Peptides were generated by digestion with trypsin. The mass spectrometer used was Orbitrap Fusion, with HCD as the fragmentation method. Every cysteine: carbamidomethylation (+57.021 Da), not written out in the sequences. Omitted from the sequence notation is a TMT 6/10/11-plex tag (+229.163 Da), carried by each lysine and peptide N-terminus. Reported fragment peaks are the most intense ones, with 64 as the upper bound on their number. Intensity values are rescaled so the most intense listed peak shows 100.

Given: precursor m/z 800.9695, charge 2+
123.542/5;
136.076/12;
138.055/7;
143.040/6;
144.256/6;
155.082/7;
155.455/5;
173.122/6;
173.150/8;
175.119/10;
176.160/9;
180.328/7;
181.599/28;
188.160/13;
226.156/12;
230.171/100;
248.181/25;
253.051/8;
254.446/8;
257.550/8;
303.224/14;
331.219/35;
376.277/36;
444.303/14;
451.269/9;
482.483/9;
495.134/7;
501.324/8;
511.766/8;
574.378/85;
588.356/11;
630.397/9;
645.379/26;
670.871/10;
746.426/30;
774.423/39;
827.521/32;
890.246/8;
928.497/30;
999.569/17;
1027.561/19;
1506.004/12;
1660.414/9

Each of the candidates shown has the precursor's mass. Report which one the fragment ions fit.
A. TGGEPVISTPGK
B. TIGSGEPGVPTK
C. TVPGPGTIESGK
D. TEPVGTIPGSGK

TIGSGEPGVPTK, listed as B. Matches (b and y ions) = 2 for A, 11 for B, 2 for C and 2 for D.

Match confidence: 0.99
Assigned peaks: 155.082 PG internal; 230.171 whole tag; 303.224 a1; 331.219 b1; 376.277 y1; 444.303 b2; 501.324 b3; 574.378 y3; 588.356 b4; 645.379 b5; 746.426 a6; 774.423 b6; 827.521 y6; 928.497 b8; 999.569 a9; 1027.561 b9